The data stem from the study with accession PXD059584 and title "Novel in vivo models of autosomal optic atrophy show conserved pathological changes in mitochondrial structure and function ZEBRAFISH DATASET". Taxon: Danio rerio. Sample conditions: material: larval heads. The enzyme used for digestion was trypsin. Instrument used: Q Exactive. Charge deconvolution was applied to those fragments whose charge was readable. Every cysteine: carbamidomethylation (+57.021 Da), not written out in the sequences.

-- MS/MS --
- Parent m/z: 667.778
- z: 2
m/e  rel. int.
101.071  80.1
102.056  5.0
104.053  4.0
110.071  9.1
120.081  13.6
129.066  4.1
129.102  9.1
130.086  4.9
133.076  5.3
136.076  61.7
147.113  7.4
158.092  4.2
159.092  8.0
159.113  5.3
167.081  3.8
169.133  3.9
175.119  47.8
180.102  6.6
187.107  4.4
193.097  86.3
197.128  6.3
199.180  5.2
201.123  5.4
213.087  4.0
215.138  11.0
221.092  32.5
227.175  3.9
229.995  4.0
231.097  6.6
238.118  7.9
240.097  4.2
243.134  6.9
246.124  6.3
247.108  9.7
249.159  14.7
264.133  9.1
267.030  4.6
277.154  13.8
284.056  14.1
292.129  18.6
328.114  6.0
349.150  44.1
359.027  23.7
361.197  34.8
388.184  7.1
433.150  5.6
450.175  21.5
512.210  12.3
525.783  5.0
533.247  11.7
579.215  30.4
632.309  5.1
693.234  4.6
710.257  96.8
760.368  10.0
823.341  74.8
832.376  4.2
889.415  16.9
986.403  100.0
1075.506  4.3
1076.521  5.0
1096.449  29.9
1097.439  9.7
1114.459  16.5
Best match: GYQYIMECDR
Chance of being right: 99%
PTMs: only the fixed ones; Elemental formula: C56H83N15O19S2; Calculated mass: 1333.5431 Da; Cleavages seen: 7 of 9; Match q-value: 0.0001; Measured neutral mass: 1333.541 Da; Residues whose order the peaks leave open: G1-Y2, C8-D9
Annotation: {"Imm-Q": 101.071, "Imm-E": 102.056, "Imm-M": 104.053, "Imm-Y": 136.076, "y(1)-NH3": 158.092, "y(1)": 175.119, "a(2)": 193.097, "b(2)": 221.092, "YI-CO internal": 249.159, "YQ-CO internal": 264.133, "YI internal": 277.154, "YQ internal": 292.129, "b(3)": 349.150, "y(3)-NH3": 433.150, "y(3)": 450.175, "b(4)": 512.210, "y(4)": 579.215, "y(5)-NH3": 693.234, "y(5)": 710.257, "y(6)": 823.341, "y(7)": 986.403, "y(8)-H2O": 1096.449, "y(8)-NH3": 1097.439, "y(8)": 1114.459}